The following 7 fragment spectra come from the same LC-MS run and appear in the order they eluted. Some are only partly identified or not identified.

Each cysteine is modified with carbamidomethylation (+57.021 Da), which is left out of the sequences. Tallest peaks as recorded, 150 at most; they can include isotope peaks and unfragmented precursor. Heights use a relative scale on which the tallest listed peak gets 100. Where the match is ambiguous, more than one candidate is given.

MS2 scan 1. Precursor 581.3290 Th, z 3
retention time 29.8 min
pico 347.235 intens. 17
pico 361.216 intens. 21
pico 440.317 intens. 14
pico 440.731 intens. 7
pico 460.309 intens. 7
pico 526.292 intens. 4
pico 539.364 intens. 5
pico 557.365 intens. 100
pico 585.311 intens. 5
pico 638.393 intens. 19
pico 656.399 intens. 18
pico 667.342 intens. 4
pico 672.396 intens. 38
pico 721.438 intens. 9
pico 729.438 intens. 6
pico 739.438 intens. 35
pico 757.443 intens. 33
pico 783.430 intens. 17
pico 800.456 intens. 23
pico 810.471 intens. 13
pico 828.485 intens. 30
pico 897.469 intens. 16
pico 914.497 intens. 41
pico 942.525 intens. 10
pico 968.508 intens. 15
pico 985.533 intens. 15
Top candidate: KLVVDTTANQDPLVTK
Confidence in the match: high, 99%
Ion assignments: 347.235 is y3; 440.317 is b4; 460.309 is y4; 539.364 is y5-H2O; 557.365 is y5; 585.311 is y11-H2O 2+; 638.393 is b6-H2O; 656.399 is b6; 672.396 is y6; 739.438 is b7-H2O; 757.443 is b7; 783.430 is y7-NH3; 800.456 is y7; 810.471 is b8-H2O; 828.485 is b8; 897.469 is y8-NH3; 914.497 is y8; 942.525 is b9; 968.508 is y9-NH3; 985.533 is y9

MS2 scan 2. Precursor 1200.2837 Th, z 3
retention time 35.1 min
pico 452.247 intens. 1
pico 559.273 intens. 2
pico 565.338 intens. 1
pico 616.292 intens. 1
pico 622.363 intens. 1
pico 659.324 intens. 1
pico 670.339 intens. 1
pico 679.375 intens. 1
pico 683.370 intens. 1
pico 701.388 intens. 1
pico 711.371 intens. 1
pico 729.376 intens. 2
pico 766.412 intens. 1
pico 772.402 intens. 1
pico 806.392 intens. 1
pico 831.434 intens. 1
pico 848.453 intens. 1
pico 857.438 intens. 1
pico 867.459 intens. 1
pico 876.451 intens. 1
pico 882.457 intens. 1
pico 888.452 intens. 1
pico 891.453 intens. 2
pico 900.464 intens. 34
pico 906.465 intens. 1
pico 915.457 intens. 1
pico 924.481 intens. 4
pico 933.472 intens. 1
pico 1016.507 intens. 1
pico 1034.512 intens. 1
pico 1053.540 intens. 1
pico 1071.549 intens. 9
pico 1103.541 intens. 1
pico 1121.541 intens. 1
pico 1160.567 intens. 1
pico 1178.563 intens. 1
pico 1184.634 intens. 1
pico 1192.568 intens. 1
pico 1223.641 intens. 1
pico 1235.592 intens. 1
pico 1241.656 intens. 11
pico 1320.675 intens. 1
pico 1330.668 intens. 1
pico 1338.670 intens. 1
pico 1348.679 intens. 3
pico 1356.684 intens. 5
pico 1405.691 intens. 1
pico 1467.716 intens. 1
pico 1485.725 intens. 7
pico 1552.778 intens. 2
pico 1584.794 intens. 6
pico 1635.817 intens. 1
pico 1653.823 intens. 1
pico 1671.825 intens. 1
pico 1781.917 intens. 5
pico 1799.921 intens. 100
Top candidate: SENASSSDAVVISQEITEKKPVEIREVESNAPR
Confidence in the match: very low, 35%
Also possible: MNSENALYLGVFVTFLVSGALHEFLFFYITR [very low, 10%]; another sequence or form [low, 55%]
More than one sequence is compatible with the scan.
Ion assignments for the leading candidate: 772.402 is y7; 1405.691 is b26-NH3 2+; 1799.921 is precursor 2+

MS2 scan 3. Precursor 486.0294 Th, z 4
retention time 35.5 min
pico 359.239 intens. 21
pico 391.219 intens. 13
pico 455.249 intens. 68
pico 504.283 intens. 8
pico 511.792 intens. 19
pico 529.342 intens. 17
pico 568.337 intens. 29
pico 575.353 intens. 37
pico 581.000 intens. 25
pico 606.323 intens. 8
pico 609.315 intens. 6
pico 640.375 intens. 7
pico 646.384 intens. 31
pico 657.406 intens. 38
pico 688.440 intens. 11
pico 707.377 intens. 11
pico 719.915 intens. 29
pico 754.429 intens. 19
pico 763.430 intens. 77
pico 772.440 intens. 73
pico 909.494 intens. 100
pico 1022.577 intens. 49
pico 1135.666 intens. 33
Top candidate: SISKSFGVLIHDQGIALR
Confidence in the match: high, 99%
Ion assignments: 359.239 is y3; 455.249 is y8 2+; 511.792 is y9 2+; 529.342 is y5; 568.337 is y10 2+; 581.000 is y16 3+; 640.375 is y6-NH3; 646.384 is y12 2+; 657.406 is y6; 707.377 is b7; 719.915 is y13 2+; 754.429 is y7-H2O; 763.430 is y14 2+; 772.440 is y7; 909.494 is y8; 1022.577 is y9; 1135.666 is y10

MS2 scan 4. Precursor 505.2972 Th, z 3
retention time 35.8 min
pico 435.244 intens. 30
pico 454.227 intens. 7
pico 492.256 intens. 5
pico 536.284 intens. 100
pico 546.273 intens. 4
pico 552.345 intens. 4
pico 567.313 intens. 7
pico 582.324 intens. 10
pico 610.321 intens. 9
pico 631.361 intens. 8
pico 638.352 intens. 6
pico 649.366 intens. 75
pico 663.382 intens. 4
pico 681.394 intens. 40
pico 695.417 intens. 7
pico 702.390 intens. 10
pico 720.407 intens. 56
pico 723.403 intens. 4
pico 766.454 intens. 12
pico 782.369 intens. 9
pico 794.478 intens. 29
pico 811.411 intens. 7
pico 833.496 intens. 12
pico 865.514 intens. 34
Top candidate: VKGPLGELALTYPR
Confidence in the match: fairly high, 90%
Ion assignments: 536.284 is y4; 552.345 is b6; 631.361 is y5-H2O; 649.366 is y5; 663.382 is b7-H2O; 681.394 is b7; 702.390 is y6-H2O; 720.407 is y6; 794.478 is b8; 833.496 is y7; 865.514 is b9

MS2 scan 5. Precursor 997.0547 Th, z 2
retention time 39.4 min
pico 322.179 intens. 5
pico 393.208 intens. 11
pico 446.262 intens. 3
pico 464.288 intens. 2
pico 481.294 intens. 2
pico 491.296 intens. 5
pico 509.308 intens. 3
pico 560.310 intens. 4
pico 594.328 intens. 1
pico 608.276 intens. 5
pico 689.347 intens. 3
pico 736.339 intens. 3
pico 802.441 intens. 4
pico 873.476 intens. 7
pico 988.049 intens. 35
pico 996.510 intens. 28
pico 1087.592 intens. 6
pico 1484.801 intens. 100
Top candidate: QPIAVPSNVTIALEGQDLK
Confidence in the match: fairly high, 90%
Ion assignments: 322.179 is b3-NH3; 393.208 is b4-NH3; 491.296 is b5-H2O; 509.308 is b5; 560.310 is y5; 689.347 is y6; 802.441 is y7; 873.476 is y8; 988.049 is precursor-H2O 2+; 1087.592 is y10; 1484.801 is y14

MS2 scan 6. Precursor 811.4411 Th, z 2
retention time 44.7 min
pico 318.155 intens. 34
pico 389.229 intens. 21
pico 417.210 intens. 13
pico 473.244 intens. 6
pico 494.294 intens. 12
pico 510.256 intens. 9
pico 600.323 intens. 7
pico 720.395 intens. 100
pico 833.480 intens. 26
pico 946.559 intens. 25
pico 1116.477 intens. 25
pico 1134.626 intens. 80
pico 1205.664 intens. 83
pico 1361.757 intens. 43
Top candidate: M(ox)LGVAGMLLPEVFTK
Confidence in the match: high, 99%
Ion assignments: 473.244 is PEVF internal; 494.294 is y4; 720.395 is y6; 833.480 is y7; 946.559 is y8; 1134.626 is y10; 1205.664 is y11; 1361.757 is y13

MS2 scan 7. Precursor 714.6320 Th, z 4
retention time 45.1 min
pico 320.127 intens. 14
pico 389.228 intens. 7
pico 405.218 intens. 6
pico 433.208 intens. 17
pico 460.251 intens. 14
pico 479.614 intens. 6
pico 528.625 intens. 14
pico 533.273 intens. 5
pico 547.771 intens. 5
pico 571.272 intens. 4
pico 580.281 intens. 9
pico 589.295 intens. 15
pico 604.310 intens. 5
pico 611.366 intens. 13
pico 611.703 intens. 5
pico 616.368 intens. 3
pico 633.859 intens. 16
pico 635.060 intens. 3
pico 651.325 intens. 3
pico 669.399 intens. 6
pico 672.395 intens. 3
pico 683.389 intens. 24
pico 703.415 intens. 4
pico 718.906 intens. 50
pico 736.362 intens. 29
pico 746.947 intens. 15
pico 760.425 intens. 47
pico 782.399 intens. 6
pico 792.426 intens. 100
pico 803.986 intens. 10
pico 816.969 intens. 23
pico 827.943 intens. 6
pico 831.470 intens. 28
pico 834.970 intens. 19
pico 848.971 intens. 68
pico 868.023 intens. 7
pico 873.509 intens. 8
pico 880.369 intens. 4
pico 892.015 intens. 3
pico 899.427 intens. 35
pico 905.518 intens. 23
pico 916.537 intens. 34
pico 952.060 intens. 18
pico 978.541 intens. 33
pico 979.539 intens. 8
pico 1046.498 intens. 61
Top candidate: LAEIKHSRLAM(ox)VAM(ox)LIFYFEAGQGK
Confidence in the match: fairly high, 90%
Ion assignments: 460.251 is y5; 479.614 is b13 3+; 528.625 is b14 3+; 589.295 is y6; 633.859 is b11 2+; 683.389 is b12 2+; 718.906 is b13 2+; 736.362 is y7; 792.426 is b14 2+; 848.971 is b15 2+; 899.427 is y8; 905.518 is b16 2+; 1046.498 is y9

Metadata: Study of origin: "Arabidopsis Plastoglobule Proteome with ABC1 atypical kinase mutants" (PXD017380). Organism(s): Arabidopsis thaliana. The study asks how loss of ABC1 atypical kinases changes the protein composition of chloroplast plastoglobules and thylakoids in Arabidopsis. Wild type and null mutants abc1k1, abc1k3 and abc1k6 were grown on soil, and plastoglobule and thylakoid proteins were separated on two gels (biological replicates). Each lane was cut into gel slices and analysed by label-free LC-MS/MS. Sample details: strain: Col-0; time: 2.5 weeks growth; medium: soil, 16 hour photoperiod. The peptides come from proteins digested with trypsin. Analysis was carried out on Q Exactive.